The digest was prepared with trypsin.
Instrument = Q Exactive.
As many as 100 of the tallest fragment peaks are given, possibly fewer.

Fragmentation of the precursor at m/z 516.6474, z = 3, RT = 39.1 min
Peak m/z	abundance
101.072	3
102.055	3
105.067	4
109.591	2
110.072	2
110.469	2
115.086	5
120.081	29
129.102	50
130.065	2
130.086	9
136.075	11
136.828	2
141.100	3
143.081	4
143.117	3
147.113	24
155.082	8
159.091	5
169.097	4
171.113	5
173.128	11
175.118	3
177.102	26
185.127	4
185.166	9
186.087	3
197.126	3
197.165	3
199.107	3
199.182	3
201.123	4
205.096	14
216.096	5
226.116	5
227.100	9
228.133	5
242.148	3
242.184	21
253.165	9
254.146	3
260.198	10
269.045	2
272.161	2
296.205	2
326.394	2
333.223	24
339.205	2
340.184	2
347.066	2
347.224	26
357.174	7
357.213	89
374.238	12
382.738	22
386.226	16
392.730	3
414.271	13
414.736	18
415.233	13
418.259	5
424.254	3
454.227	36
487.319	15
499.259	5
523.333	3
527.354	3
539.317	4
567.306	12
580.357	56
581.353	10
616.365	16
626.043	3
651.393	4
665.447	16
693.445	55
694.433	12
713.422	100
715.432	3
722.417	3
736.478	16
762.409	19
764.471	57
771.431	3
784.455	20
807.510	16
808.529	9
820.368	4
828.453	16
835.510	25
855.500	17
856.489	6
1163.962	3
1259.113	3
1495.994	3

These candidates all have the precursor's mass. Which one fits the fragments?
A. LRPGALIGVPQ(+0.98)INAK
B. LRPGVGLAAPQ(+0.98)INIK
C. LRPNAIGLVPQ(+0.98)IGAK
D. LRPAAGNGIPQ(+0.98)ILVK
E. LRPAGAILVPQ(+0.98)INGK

It's B: LRPGVGLAAPQ(+0.98)INIK. b and y ions matched: 1 for A, 18 for B, 6 for C, 1 for D and 1 for E.

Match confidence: 99%
What each peak is: 115.086 = int AA-CO; 129.102 = y(1)-H2O; 130.086 = y(1)-NH3; 141.100 = int AP-CO; 143.081 = int AA; 143.117 = int GL-CO; 147.113 = y(1); 155.082 = int PG; 169.097 = int AP; 171.113 = int GL; 175.118 = b(3)-H2O^2; 185.127 = int LA; 199.107 = int PQ(+0.98)-CO; 227.100 = int PQ(+0.98); 228.133 = int IN; 242.148 = int GLA; 242.184 = y(2)-H2O; 253.165 = b(2)-NH3; 260.198 = y(2); 340.184 = int PQ(+0.98)I; 347.224 = b(7)^2; 357.174 = int Q(+0.98)IN; 357.213 = y(6)^2; 374.238 = y(3); 382.738 = b(8)^2; 392.730 = y(7)^2; 418.259 = b(9)^2; 424.254 = int PGVGL; 454.227 = int PQ(+0.98)IN; 487.319 = y(4); 523.333 = b(5); 580.357 = b(6); 616.365 = y(5); 665.447 = a(7); 693.445 = b(7); 713.422 = y(6); 736.478 = a(8); 764.471 = b(8); 784.455 = y(7); 835.510 = b(9); 855.500 = y(8)